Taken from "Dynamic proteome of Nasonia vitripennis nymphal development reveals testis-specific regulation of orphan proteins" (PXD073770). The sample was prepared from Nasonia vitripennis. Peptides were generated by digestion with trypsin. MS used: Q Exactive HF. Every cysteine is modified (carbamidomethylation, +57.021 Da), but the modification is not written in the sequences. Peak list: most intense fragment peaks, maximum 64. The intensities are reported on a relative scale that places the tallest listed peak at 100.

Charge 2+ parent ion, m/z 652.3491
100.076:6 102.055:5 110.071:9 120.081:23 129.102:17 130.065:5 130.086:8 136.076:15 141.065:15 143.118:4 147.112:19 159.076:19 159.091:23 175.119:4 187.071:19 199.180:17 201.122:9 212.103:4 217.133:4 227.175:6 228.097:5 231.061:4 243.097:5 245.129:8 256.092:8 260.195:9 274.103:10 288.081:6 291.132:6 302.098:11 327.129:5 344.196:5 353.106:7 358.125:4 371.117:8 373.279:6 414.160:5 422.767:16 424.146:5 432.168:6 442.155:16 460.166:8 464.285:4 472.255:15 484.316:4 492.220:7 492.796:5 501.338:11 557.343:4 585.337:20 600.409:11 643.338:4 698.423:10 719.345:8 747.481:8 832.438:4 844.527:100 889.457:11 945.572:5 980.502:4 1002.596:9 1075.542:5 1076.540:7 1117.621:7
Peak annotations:
- 147.11: y1 +K
- 260.20: y2 +L
- 373.28: y3 +L
- 501.34: y4 +Q
- 600.41: y5 +V
- 747.48: y6 +F
- 844.53: y7 +P
- 422.77: y7(2+)
- 945.57: y8 +T
- 1002.60: y9 +G
- 1117.62: y10 +D
- 187.07: b2 +AD
- 302.10: b3 +D
- 460.17: b5 +GT
- 129.10: y1-H2O
- 130.09: y1-NH3
- 484.32: y4-NH3
- 464.29: y8-H2O(2+)
- 492.80: y9-H2O(2+)
- 442.16: b5-H2O
- 159.08: a2
- 274.10: a3
- 432.17: a5
- 643.34: prec-H2O(2+)
- 199.18: int. LL-CO
- 217.13: int. PF-CO
- 227.18: int. LL
- 231.06: int. DD
- 245.13: int. PF
- 288.08: int. DDG
- 344.20: int. PFV
- 472.26: int. PFVQ
- 585.34: int. PFVQL
- 698.42: int. PFVQLL
- 120.08: imm(F)
Call: ADDGTPFVQLLK
ID confidence: 0.99
Mods: none | Chemical formula: C59H94N14O19 | Monoisotopic mass: 1302.6820 Da | Matched intensity: 69% | Source protein: Fructose-bisphosphate aldolase (100118253, A0A7M7Q3V4) | Species: Nasonia vitripennis | Stretches of unproven order: A1-D2